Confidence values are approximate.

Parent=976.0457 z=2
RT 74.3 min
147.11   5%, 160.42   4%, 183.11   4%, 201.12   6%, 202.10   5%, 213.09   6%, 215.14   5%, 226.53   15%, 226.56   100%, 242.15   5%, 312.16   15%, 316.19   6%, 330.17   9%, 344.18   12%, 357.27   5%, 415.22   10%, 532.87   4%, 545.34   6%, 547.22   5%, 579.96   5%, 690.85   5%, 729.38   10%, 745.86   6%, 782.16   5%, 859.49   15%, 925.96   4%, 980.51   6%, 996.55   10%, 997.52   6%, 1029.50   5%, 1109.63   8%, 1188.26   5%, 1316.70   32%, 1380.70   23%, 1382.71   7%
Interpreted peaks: 147.11 (y1), 859.49 (y8), 996.55 (y9), 1109.63 (y10), 344.18 (b3), 415.22 (b4), 729.38 (b7), 213.09 (b2-H2O), 316.19 (a3)
Rank 1: [Acetyl]-STIASQVILHPTVSQSLK (highly likely, 90%)
Mods: acetylation on the N-terminus
Formula: C86H147N23O28
Monoisotopic mass: 1950.0786 Da
Error: -0.9 ppm
Share of listed intensity explained: 22%
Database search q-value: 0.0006
From protein: Peroxisomal biogenesis factor 11 (FOMPIDRAFT_1027978, S8FSM3)
Residues: 2-19
Neutral mass: 1950.077 Da
Stretches of unproven order: S1-I3, S5-V7, P11-L17

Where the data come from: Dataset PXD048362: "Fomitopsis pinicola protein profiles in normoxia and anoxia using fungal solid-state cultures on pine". The sample comes from Fomitopsis pinicola. For digestion, trypsin was used. Measured on Orbitrap Exploris 480.